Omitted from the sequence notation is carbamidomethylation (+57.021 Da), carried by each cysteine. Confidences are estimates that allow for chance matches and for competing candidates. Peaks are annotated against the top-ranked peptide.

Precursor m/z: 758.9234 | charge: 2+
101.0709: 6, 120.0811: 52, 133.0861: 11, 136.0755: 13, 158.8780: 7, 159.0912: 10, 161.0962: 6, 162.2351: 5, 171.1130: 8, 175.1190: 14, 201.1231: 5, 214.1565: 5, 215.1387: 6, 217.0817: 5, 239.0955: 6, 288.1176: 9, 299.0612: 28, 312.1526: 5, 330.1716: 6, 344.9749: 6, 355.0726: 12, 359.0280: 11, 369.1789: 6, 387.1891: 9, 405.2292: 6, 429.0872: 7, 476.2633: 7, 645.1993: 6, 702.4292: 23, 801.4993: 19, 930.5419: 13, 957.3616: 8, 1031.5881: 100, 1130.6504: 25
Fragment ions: 175.1190 y1, 405.2292 y3, 476.2633 y4, 702.4292 y6, 801.4993 y7, 930.5419 y8, 1031.5881 y9, 1130.6504 y10, 387.1891 b4, 369.1789 b4-H2O, 171.1130 internal AV, 201.1231 internal VT, 217.0817 internal DT, 288.1176 internal DTA
Leading candidate: VDTAVTEVLLAMVR (almost certain, 99%)
Modifications: none; Explained intensity: 54%; Neutral mass: 1515.832 Da; Order not fixed by the main ion series: V1-A4, M12-V13

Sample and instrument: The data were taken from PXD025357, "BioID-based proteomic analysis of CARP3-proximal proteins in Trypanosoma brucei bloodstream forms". Material from Trypanosoma brucei was analysed. Sample details: material: cells; time: bloodstream form. The enzyme used for digestion was trypsin. Instrument = Q Exactive. Fragment m/z values are singly charged equivalents where a charge could be assigned, and as recorded otherwise.